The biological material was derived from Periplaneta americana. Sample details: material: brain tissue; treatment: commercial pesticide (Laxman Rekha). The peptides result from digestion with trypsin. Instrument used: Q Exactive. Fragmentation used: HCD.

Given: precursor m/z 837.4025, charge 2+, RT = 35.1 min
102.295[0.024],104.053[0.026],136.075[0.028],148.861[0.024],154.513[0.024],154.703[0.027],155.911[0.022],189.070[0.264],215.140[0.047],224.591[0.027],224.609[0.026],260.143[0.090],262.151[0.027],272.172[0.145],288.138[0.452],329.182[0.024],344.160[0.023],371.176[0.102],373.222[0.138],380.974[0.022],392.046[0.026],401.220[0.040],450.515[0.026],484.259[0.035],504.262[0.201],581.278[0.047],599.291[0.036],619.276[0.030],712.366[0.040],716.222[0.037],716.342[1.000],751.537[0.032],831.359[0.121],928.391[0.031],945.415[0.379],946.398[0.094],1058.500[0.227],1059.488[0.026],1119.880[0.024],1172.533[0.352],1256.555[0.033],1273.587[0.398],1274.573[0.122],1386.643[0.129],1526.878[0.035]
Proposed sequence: MGVLTNLNDPDMTPR, probability 0.99
Modifications: none; Error: -0.5 ppm; Matched intensity: 83%; Cleavages seen: 12 of 14; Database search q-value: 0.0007; Neutral mass: 1672.790 Da
Assigned peaks: imm. M = 104.05; b2 = 189.07; internal LT = 215.14; a3 = 260.14; y2 = 272.17; b3 = 288.14; internal LTN = 329.18; y3 = 373.22; b4 = 401.22; b5-H2O = 484.26; y4 = 504.26; b6-NH3 = 599.29; y5 = 619.28; b7-NH3 = 712.37; y6 = 716.34; y7 = 831.36; y8-NH3 = 928.39; y8 = 945.42; y9 = 1058.50; y10 = 1172.53; y11-NH3 = 1256.56; y11 = 1273.59; y12 = 1386.64